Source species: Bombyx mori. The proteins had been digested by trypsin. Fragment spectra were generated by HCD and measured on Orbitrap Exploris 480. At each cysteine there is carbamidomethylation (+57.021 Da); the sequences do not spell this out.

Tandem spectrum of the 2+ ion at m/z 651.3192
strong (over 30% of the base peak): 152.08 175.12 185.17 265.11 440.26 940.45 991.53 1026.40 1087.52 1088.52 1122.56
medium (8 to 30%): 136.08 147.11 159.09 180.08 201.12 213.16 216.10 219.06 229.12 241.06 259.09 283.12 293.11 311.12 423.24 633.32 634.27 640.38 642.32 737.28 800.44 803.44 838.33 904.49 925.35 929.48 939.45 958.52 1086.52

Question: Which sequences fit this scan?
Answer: [Acetyl]-HMSTYTVPPAR (highly likely)

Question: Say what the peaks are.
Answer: 991.53 y_9, 152.08 a_1, 1122.56 y_10, 175.12 y_1, 440.26 y_4, 136.08 imm(Y), 201.12 internal TV, 642.32 prec-H2O²⁺, 311.12 b_2, 904.49 y_8, 283.12 a_2, 423.24 y_4-NH3, 180.08 b_1, 293.11 b_2-H2O, 803.44 y_7, 640.38 y_6

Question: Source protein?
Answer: chitinase (chiB4, Q8WR52), residues 396 to 406; number of other genes with the same peptide: 1.

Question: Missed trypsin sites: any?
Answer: No.

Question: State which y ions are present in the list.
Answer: y1, y4, y6, y7, y8, y9 and y10.